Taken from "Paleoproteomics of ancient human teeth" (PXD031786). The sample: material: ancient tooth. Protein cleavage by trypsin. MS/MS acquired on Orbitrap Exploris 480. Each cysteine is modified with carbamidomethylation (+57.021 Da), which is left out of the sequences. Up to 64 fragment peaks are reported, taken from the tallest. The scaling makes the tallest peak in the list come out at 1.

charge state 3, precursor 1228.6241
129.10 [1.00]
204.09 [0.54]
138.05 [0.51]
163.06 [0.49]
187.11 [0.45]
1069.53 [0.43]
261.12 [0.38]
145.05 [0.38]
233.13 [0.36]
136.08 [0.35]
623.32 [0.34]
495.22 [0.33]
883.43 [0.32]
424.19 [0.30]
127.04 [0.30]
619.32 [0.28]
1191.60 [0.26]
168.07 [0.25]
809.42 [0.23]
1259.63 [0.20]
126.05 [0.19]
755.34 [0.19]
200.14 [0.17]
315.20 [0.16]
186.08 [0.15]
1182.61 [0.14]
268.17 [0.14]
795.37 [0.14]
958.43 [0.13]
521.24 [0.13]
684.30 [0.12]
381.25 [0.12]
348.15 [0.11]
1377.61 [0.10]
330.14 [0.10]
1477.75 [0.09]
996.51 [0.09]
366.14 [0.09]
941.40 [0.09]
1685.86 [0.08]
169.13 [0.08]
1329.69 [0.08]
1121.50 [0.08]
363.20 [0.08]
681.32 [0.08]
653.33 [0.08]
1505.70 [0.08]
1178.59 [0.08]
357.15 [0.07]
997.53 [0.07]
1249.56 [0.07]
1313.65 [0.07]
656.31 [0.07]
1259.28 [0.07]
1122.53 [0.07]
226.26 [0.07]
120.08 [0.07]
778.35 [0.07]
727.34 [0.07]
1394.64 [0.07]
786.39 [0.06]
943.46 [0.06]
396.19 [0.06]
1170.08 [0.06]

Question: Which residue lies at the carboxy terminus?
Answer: That is alanine (A).

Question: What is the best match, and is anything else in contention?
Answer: YPSYGLNYYQQKPVALINNQFLPYPYYAKPA, probability 99%

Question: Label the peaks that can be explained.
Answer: 120.08 (imm(F)), 136.08 (imm(Y)), 187.11 (y2), 233.13 (a2), 261.12 (b2), 268.17 (PVA internal), 315.20 (y3), 330.14 (b3-H2O), 348.15 (b3), 357.15 (NNQ internal), 363.20 (YAK internal), 381.25 (PVAL internal), 424.19 (YPY internal), 495.22 (PYYA internal), 521.24 (PYPY internal), 623.32 (PYYAK internal), 653.33 (a6), 681.32 (b6), 684.30 (PYPYY internal), 755.34 (PYPYYA internal), 778.35 (b7-NH3), 786.39 (y13(2+)), 795.37 (b7), 809.42 (y7), 941.40 (b8-NH3), 943.46 (b16(2+)), 958.43 (b8), 1069.53 (y9), 1121.50 (b9), 1182.61 (y10), 1249.56 (b10), 1329.69 (y11), 1377.61 (b11), 1477.75 (b25-H2O(2+)), 1505.70 (b12), 1685.86 (y14)

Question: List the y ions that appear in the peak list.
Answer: y2, y3, y7, y9, y10, y11, y13 and y14.

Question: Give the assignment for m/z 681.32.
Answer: What appears at m/z 681.32 is b6, namely the first 6 residues (YPSYGL), charge 1+.